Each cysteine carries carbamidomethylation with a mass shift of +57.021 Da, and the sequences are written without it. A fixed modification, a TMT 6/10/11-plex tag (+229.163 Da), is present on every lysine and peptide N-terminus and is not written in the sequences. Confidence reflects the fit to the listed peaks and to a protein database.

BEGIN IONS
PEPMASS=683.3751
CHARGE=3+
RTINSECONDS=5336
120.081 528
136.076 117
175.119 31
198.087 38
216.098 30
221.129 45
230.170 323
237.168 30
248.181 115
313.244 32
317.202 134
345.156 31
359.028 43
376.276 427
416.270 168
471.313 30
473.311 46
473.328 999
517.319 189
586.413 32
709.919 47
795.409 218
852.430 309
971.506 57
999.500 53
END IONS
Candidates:
1. SVTYDGFNTFTIPK (prob. 0.99)
Modified residues: only the fixed ones; Monoisotopic mass: 2047.1032 Da; Share of listed intensity explained: 90%; Bonds covered: 9 of 13; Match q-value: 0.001; Observed mass: 2047.103 Da; Termini: one end was not made by the enzyme; Order not fixed by the main ion series: Y4-D5, N8-T11
Fragment ions: 120.081 Imm-F, 136.076 Imm-Y, 198.087 internal NT-H2O, 216.098 internal NT, 230.170 tag ion, 237.168 y2++, 317.202 b1, 376.276 y1, 416.270 b2, 473.328 y2, 517.319 b3, 586.413 y3, 795.409 b5, 852.430 b6, 971.506 a7, 999.500 b7

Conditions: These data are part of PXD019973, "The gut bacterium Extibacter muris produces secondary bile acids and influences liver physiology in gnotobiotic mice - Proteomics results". Sample source (organism): Mus musculus. Conditions of this sample: material: liver. For digestion, trypsin was used. Recorded on Q Exactive HF.